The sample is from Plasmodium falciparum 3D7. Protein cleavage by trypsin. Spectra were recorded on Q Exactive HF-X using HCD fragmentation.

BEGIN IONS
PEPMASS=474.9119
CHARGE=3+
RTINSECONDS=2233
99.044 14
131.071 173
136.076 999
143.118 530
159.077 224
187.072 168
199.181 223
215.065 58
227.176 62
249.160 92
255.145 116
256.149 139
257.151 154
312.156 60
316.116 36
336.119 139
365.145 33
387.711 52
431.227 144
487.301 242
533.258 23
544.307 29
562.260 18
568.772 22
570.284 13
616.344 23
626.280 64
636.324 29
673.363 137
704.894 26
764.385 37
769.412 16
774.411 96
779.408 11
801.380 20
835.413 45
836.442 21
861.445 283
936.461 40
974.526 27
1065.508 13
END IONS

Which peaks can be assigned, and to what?
487.301 -> y(4), 616.344 -> y(5), 673.363 -> y(6), 774.411 -> y(7), 387.711 -> y(7)²⁺, 861.445 -> y(8), 431.227 -> y(8)²⁺, 974.526 -> y(9), 544.307 -> y(10)²⁺, 336.119 -> b(3), 159.077 -> int TG, 187.072 -> int GE, 199.181 -> int LI-CO, 227.176 -> int LI, 136.076 -> Imm-Y

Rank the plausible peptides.
DGYLISTGEPSKR 0.99

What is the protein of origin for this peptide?
40S ribosomal protein S3 (PF3D7_1465900, Q8IKH8), residues 155 to 167.